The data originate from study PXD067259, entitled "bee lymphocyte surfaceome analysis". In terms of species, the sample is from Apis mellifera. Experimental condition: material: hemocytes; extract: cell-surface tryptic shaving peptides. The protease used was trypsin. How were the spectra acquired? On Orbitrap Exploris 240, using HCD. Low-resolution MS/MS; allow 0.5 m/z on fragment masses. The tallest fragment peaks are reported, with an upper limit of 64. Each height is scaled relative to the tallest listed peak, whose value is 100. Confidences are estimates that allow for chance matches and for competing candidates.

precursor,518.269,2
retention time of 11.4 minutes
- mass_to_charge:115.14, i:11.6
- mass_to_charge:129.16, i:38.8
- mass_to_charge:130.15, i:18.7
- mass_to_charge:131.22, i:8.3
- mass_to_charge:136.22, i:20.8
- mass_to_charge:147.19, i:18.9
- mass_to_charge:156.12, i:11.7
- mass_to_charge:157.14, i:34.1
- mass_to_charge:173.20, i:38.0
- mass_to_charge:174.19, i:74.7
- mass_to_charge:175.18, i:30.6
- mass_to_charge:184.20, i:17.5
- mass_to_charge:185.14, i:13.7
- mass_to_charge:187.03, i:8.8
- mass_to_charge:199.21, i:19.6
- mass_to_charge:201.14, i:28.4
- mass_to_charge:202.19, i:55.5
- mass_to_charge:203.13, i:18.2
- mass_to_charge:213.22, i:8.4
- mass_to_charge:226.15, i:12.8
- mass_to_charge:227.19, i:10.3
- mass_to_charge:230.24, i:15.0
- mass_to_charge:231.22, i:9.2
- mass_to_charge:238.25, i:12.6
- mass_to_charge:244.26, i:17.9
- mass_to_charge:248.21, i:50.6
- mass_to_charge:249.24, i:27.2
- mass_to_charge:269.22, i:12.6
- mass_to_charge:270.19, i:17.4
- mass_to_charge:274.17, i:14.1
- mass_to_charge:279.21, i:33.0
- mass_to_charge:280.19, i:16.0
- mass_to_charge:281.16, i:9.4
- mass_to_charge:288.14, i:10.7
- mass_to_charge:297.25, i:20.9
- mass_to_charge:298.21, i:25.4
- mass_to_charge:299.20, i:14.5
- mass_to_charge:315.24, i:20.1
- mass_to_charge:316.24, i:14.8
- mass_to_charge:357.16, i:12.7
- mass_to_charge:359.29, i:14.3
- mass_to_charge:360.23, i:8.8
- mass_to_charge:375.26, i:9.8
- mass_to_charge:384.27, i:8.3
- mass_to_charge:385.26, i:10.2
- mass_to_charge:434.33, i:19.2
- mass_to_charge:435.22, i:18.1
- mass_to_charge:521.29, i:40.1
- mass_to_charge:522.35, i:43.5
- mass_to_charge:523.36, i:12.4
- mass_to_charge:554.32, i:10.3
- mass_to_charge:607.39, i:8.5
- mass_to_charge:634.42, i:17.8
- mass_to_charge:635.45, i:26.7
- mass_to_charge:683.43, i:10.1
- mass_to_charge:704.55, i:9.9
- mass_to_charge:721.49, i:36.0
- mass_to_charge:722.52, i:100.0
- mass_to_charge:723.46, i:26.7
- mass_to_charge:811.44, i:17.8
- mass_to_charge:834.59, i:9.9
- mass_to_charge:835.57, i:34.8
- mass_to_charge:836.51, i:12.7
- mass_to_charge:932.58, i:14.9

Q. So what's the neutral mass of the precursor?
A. 1034.523 Da, calculated as (m/z − 1.00728) × 2.

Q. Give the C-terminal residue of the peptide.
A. Lysine (K)

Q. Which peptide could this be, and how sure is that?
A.
1. NSLSLSGETK (almost certain, 99%)

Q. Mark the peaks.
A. 174.19 -> a2 | 202.19 -> b2 | 248.21 -> y2 | 521.29 -> y5 | 129.16 -> y1-H2O | 721.49 -> y7 | 298.21 -> b3-NH3 | 297.25 -> b3-H2O | 315.24 -> b3 | 434.33 -> y4 | 147.19 -> y1 | 634.42 -> y6 | 184.20 -> b2-H2O | 230.24 -> y2-H2O | 359.29 -> y3-H2O | 385.26 -> b4-NH3 | 834.59 -> y8 | 384.27 -> b4-H2O

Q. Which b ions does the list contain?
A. b2 and b3.

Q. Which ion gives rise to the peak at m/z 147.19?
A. m/z 147.19 is due to y1, that is, the last residue (K), charge 1+.

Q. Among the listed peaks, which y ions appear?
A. y1, y2, y4, y5, y6, y7 and y8.

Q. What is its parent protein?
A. Apolipophorins (LOC408961, A0A7M7SQ18), residues 2200 to 2209.